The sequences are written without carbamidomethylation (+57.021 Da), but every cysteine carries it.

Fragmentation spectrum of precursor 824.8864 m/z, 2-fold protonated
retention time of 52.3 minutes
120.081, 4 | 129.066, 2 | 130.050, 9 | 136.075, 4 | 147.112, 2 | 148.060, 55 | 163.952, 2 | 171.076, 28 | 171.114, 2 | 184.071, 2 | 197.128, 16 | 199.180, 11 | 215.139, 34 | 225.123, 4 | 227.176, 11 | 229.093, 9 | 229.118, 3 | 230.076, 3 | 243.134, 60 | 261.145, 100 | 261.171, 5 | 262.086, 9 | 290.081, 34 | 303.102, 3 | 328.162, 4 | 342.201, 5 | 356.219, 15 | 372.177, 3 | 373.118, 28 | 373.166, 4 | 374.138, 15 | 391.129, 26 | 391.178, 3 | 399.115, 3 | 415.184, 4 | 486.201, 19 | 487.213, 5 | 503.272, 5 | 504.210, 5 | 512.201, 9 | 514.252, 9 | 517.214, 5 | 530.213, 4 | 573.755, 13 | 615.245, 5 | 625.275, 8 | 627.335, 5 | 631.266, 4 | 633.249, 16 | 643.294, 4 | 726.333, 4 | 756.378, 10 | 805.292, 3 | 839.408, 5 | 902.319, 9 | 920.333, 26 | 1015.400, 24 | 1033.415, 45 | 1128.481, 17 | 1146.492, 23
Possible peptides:
1) (+43.01)-DMTLEGDDLILEIE, 0.75
Assignments: y1 = 148.060; y2 = 261.145; y4 = 503.272; b2 = 290.081; b3 = 391.129; b4 = 504.210; b5 = 633.249; b8 = 920.333; b9 = 1033.415; b10 = 1146.492; y1-H2O = 130.050; y2-H2O = 243.134; y3-H2O = 372.177; b3-H2O = 373.118; b4-H2O = 486.201; b5-H2O = 615.245; b8-H2O = 902.319; b9-H2O = 1015.400; b10-H2O = 1128.481; a2 = 262.086; int(TL-H2O) = 197.128; int(LI-CO) = 199.180; int(TL) = 215.139; int(LI) = 227.176; int(DL) = 229.118; int(DLI) = 342.201; int(ILE) = 356.219; int(LEGD) = 415.184

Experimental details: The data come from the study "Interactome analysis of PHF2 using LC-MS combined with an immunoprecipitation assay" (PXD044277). The sample is from Homo sapiens. HepG2 cells transfected with Flag/SBP-PHF2; anti-Flag or streptavidin affinity pull-down; SDS-PAGE, in-gel reduction, alkylation and trypsin digestion; nanoLC (Easy nLC-1000) Q Exactive, data-dependent top-20 MS/MS, 70 min gradient. Experimental condition: strain: HepG2; material: cells; genotype: overexpression of Flag/SBP-tagged PHF2; extract: streptavidin affinity pull-down; treatment: bait: Flag/SBP-PHF2. Proteins were cut into peptides with trypsin. Acquisition: HCD on Q Exactive.